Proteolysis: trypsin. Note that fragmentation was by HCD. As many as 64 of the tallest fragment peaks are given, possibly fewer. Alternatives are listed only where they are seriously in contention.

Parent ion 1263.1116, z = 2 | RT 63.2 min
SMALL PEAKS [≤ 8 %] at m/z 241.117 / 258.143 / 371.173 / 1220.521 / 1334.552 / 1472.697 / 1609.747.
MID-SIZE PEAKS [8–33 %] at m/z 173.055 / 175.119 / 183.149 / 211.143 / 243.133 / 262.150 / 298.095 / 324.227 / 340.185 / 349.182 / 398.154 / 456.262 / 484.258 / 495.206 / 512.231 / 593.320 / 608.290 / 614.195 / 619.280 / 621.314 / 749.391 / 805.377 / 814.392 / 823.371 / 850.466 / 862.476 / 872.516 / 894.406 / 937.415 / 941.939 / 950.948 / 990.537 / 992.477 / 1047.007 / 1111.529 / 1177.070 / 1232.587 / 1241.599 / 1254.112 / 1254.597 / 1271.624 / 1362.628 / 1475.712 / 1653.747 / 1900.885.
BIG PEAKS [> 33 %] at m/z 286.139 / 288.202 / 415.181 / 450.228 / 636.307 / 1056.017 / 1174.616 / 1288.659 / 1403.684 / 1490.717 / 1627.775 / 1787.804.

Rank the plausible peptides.
(carb)-ELEPLLC(cam)HSDNPSQLIWTSSR
Estimated probability: 99%

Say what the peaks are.
1490.717 = y13; 636.307 = y5; 1174.616 = y10; 1056.017 = y18²⁺; 1627.775 = y14; 1288.659 = y11; 1787.804 = y15; 415.181 = b3; 450.228 = y4; 286.139 = b2; 1403.684 = y12; 173.055 = b1; 814.392 = y14²⁺; 749.391 = y6; 1254.597 = parent-NH3²⁺; 894.406 = y15²⁺; 211.143 = internal PL; 349.182 = y3; 324.227 = internal PLL; 183.149 = internal PL-CO; 175.119 = y1; 862.476 = y7; 950.948 = y16²⁺; 1900.885 = y16; 484.258 = internal PLLC(cam); 1047.007 = y18-H2O²⁺; 512.231 = b4; 340.185 = internal LEP; 298.095 = internal C(cam)H; 990.537 = y8; 823.371 = b14-H2O²⁺; 1271.624 = y11-NH3; 941.939 = y16-H2O²⁺; 1177.070 = y20²⁺; 243.133 = internal LE; 262.150 = y2; 621.314 = internal PLLC(cam)H; 619.280 = b10²⁺; 1111.529 = y19-H2O²⁺; 1472.697 = y13-H2O; 258.143 = a2; 1334.552 = b11-NH3